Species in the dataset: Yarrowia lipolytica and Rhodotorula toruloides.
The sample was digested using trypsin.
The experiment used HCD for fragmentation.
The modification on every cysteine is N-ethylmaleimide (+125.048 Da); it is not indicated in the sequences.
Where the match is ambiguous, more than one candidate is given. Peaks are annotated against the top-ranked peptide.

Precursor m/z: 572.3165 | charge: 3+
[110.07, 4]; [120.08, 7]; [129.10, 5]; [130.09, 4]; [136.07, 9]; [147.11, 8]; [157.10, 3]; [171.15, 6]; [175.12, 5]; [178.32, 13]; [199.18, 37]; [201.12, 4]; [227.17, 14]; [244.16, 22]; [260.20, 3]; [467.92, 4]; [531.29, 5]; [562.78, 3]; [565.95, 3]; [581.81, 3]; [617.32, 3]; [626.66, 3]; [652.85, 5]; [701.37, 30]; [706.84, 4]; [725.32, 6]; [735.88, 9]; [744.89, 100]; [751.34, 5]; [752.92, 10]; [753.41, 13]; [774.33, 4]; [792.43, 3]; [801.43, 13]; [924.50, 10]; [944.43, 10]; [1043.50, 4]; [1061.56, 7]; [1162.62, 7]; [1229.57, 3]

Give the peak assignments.
147.11 (y(1) +K), 260.20 (y(2) +L), 924.50 (y(8)), 1061.56 (y(9) +H), 531.29 (y(9)²⁺), 1162.62 (y(10) +T), 581.81 (y(10)²⁺), 617.32 (y(11)²⁺ +A), 652.85 (y(12)²⁺ +A), 701.37 (y(13)²⁺ +P), 467.92 (y(13)³⁺), 744.89 (y(14)²⁺ +S), 801.43 (y(15)²⁺ +I), 227.17 (b(2) +II), 129.10 (y(1)-H2O), 130.09 (y(1)-NH3), 735.88 (y(14)-H2O²⁺), 792.43 (y(15)-H2O²⁺), 199.18 (a(2)), 201.12 (int. IS), 110.07 (imm. H), 136.07 (imm. Y)

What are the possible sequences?
IISPAATHSYTIEALK - 99%